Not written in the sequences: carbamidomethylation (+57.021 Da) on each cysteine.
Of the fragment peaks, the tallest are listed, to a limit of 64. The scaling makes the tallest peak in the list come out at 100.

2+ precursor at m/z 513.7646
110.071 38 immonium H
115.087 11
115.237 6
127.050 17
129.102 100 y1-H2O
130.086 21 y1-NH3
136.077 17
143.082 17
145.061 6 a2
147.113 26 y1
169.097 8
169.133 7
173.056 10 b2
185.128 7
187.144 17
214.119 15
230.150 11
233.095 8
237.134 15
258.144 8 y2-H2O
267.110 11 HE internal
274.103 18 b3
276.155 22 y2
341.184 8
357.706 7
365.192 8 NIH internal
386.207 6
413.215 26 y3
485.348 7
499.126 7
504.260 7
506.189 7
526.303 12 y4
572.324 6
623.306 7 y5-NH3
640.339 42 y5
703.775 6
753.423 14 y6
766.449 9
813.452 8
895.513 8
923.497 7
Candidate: GDTINIHEK
Match probability: 99%
Elemental formula: C43H71N13O16
Calculated monoisotopic mass: 1025.5142 Da
Error: +0.5 ppm
Intensity explained: 60%
Backbone bonds with an ion: 7 of 8
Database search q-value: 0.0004

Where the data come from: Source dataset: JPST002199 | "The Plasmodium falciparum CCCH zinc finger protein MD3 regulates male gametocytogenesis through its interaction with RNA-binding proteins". Peptides were generated by digestion with trypsin. Ion dissociation was performed by HCD.